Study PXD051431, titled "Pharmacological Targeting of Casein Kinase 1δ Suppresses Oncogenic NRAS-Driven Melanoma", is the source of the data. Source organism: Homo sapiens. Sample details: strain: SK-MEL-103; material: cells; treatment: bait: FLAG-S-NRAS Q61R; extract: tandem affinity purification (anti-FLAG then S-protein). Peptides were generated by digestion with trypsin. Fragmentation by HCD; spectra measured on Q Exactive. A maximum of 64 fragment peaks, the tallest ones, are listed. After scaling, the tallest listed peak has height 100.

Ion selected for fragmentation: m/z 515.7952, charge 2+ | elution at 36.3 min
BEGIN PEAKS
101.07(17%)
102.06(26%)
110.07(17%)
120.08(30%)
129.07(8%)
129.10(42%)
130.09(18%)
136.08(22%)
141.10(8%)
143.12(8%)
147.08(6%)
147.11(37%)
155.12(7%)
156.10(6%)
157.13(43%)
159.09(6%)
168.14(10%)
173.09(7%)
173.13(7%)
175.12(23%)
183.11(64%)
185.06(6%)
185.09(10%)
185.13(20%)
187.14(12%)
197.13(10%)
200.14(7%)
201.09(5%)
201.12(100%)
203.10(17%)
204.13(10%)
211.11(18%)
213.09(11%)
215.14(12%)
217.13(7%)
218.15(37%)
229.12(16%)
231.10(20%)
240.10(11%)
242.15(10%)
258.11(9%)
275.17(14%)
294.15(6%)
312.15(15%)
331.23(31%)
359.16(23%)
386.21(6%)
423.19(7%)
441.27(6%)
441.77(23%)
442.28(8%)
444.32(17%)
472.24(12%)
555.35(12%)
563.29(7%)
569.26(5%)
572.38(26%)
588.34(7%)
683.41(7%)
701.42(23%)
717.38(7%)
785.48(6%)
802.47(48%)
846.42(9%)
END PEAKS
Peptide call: EVTEQILAK
Chance of being right: 99%
Formula: C45H79N11O16; Calculated mass: 1029.5706 Da; Error: +5.1 ppm; Share of listed intensity explained: 63%; Cleavages seen: 7 of 8; Organism: Homo sapiens; Order taken from the database: E1-V2
Matched peaks: 147.11: y1 | 218.15: y2 | 331.23: y3 | 444.32: y4 | 572.38: y5 | 701.42: y6 | 802.47: y7 | 229.12: b2 | 129.10: y1-H2O | 130.09: y1-NH3 | 200.14: y2-H2O | 555.35: y5-NH3 | 683.41: y6-H2O | 211.11: b2-H2O | 312.15: b3-H2O | 569.26: b5-H2O | 102.06: a1 | 201.12: a2 | 157.13: LA-CO internal | 185.13: LA internal | 203.10: TE-CO internal | 213.09: TE-H2O internal | 231.10: TE internal | 240.10: EQ-H2O internal | 242.15: QI internal | 258.11: EQ internal | 359.16: TEQ internal | 472.24: TEQI internal | 101.07: imm Q